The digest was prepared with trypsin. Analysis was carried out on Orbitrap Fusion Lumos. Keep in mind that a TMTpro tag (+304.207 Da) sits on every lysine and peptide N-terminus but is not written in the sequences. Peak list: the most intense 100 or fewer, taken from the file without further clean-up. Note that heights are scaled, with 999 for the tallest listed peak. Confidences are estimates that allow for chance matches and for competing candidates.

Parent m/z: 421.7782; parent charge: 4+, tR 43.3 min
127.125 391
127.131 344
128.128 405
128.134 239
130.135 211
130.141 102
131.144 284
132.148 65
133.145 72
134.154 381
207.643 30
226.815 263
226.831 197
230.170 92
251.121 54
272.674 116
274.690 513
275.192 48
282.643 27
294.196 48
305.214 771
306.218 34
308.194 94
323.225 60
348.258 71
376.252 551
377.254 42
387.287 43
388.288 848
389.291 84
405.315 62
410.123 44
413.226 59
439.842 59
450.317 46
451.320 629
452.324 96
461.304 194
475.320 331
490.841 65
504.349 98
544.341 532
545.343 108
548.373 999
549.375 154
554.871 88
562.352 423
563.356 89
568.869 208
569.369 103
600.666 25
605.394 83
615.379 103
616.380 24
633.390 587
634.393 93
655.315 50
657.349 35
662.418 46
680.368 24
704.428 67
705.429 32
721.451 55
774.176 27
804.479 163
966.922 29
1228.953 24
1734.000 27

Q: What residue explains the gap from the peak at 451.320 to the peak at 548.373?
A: The separation is 97.053, consistent with proline (P) at residue mass 97.053.

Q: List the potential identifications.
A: AVSAAKPK (near certain)

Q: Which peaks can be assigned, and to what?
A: 451.320: y1 +K, 548.373: y2 +P, 274.690: y2++, 490.841: y3++ +K, 605.394: y6++ +SAA, 376.252: b1 +A, 475.320: b2 +V, 562.352: b3 +S, 633.390: b4 +A, 704.428: b5 +A, 568.869: b6++ +K, 544.341: b3-H2O, 615.379: b4-H2O, 348.258: a1, 504.349: int AK, 662.418: int SAAK, 305.214: tag ion, 127.125: reporter ion, 127.131: reporter ion, 128.128: reporter ion, 128.134: reporter ion, 130.135: reporter ion, 130.141: reporter ion, 131.144: reporter ion, 132.148: reporter ion, 133.145: reporter ion, 134.154: reporter ion, 275.192: y2++ iso1, 306.218: tag ion iso1, 377.254: b1 iso1, 452.324: y1 iso1, 545.343: b3-H2O iso1, 549.375: y2 iso1, 563.356: b3 iso1, 569.369: b6++ iso1, 616.380: b4-H2O iso1, 634.393: b4 iso1, 705.429: b5 iso1

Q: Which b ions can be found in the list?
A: b1, b2, b3, b4, b5 and b6.

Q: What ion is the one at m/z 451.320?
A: That's y1 at m/z 451.320, in other words the last residue (K), charge 1+.

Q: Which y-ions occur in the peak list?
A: y1, y2, y3 and y6.

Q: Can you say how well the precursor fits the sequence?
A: The theoretical value, m/z 421.7789, yields a relative error of -1.6 ppm.